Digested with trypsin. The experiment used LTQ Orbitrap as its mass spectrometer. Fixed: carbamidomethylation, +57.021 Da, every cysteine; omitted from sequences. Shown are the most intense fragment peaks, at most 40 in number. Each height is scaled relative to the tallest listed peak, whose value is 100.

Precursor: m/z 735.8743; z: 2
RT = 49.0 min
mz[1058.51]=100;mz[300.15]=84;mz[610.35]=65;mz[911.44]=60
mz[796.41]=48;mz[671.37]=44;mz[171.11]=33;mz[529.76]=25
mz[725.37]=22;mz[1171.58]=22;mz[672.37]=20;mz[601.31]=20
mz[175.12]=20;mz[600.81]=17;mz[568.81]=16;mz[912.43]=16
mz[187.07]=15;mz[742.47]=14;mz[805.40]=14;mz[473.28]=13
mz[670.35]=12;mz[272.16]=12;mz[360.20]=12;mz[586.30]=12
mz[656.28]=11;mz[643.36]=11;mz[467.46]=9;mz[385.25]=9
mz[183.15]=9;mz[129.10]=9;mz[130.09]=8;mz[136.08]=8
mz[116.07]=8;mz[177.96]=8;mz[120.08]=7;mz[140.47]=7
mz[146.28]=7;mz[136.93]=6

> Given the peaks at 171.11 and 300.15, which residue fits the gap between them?
The gap amounts to 129.04; the matching residue is glutamate (E) at residue mass 129.04.

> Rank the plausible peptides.
LGEIFDADHIANR - 99%

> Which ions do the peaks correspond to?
{"y9": 1058.51, "b3": 300.15, "y5": 610.35, "y8": 911.44, "y7": 796.41, "b2": 171.11, "y9^2": 529.76, "y6": 725.37, "y10": 1171.58, "y1": 175.12, "GE internal": 187.07, "y4": 473.28, "a3": 272.16, "y3": 360.20, "y10^2": 586.30, "Imm-F": 120.08}

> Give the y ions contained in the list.
y1, y3, y4, y5, y6, y7, y8, y9 and y10.

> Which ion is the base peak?
m/z 1058.51 is assigned as y9, that is, the last 9 residues (FDADHIANR), charge 1+.

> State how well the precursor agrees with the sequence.
From the calculated m/z, 735.8704, an error of +5.3 ppm follows.